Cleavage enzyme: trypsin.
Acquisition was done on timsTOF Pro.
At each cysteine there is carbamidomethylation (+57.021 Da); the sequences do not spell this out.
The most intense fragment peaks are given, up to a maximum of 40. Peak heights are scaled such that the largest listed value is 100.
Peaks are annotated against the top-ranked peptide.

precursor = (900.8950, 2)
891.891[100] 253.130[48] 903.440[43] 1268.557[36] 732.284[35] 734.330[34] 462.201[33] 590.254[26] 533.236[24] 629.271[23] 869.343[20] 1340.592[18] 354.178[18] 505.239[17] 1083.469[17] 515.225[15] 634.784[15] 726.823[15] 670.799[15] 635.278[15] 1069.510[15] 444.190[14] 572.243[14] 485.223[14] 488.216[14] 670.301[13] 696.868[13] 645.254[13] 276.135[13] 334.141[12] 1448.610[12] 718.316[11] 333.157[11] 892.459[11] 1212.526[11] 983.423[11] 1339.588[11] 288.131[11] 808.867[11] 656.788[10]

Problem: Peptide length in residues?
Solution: Number of residues: 17.

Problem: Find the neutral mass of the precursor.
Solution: With 1.00728 as the proton mass, (m/z − 1.00728) × 2 = 1799.775 Da.

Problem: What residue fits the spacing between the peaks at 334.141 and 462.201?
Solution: The separation is 128.060, consistent with glutamine (Q) at residue mass 128.059.

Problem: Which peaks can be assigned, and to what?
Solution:
253.130: y2
276.135: FQ internal
333.157: GFQ internal
334.141: b3
354.178: y3
444.190: b4-H2O
462.201: b4
485.223: y4
505.239: a5
515.225: b5-H2O
533.236: b5
572.243: b6-H2O
590.254: b6
629.271: b7-H2O
634.784: y12 2+
645.254: y5
670.301: y13 2+
670.799: y13 2+ isotope
718.316: b8
732.284: y6
734.330: y14 2+
869.343: y7
891.891: precursor-H2O 2+
1069.510: b11
1083.469: y9
1268.557: y12
1339.588: y13

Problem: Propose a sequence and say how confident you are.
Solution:
  EGFQAGGATLHSCMTPH (0.99)

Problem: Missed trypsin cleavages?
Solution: Zero missed sites.

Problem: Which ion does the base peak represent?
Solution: The peak at m/z 891.891 is assigned to precursor-H2O 2+, which represents the whole peptide after loss of water.

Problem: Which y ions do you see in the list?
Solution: y2, y3, y4, y5, y6, y7, y9, y12, y13 and y14.

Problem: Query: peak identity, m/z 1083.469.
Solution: The peak at m/z 1083.469 belongs to y9, i.e. the last 9 residues (TLHSCMTPH), charge 1+.